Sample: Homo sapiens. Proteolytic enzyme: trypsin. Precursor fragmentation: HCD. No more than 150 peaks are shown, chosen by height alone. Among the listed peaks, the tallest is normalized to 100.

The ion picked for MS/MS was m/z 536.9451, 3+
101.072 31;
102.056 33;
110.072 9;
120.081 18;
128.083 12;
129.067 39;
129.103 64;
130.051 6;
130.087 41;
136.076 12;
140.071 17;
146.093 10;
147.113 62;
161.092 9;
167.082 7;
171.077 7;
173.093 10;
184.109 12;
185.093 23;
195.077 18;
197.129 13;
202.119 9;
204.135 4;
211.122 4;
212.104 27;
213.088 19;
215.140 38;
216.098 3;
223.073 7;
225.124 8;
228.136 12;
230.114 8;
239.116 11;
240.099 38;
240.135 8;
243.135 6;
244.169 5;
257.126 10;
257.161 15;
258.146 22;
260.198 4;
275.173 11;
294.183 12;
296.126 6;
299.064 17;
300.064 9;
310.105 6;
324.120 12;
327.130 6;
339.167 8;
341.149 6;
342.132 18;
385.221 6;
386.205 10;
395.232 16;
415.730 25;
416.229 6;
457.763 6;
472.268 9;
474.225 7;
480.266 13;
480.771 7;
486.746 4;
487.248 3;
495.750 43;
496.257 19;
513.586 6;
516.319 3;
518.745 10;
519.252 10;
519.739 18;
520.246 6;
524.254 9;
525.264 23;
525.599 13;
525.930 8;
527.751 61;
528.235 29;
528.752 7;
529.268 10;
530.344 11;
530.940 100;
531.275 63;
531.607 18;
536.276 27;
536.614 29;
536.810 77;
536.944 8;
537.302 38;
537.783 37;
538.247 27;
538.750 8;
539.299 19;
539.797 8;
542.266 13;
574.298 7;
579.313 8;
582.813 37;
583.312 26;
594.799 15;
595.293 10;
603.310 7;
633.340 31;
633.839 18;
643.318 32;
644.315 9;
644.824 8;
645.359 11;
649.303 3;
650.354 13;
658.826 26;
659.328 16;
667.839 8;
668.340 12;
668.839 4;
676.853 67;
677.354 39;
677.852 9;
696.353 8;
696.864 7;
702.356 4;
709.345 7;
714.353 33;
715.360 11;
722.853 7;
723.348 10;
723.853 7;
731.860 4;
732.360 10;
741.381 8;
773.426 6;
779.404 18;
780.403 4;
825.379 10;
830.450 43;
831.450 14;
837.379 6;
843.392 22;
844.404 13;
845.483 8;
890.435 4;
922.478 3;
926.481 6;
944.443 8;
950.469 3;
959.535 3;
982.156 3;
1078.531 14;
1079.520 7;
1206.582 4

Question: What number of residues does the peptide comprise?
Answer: Residue count: 13.

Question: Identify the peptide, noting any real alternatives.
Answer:
#1 QQSTSYRNQLQQK (99%)

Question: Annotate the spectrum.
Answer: y1 +K (147.113), y2 +Q (275.173), y3^2 +Q (202.119), y4 +L (516.319), y7^2 +RNQ (457.763), y8^2 +Y (539.299), y9^2 +S (582.813), y10^2 +T (633.340), y11^2 +S (676.853), b2 +QQ (257.126), b10 (1206.582), b12^2 +QQ (731.860), y1-H2O (129.103), y1-NH3 (130.087), y2-H2O (257.161), y2-NH3 (258.146), y3-H2O (385.221), y3-NH3 (386.205), y9-NH3^2 (574.298), y11-H2O^2 (667.839), y11-NH3^2 (668.340), b2-H2O (239.116), b2-NH3 (240.099), b3-NH3 (327.130), b8-H2O^2 (474.225), b10-H2O^2 (594.799), b10-NH3^2 (595.293), b11-H2O^2 (658.826), b12-H2O^2 (722.853), b12-NH3^2 (723.348), a1 (101.072), prec-H2O^3 (530.940), prec^3 (536.944), immonium Y (136.076), prec-H2O^3+i (531.275), prec-H2O^3+2i (531.607), y8^2+i (539.797), y9^2+i (583.312), y10^2+i (633.839), b11-H2O^2+i (659.328), y11-NH3^2+i (668.839), y11^2+i (677.354), y11^2+2i (677.852), b12-NH3^2+i (723.853)

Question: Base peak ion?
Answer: The peak at m/z 530.940 comes from prec-H2O^3, that is, the whole peptide after loss of water.

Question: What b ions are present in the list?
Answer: b2, b10 and b12.

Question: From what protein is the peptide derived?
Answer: Thyroid receptor-interacting protein 11 (TRIP11, Q15643), residues 91 to 103.

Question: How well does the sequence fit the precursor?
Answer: The calculated m/z equals 536.9411; accordingly, the error equals +7.4 ppm.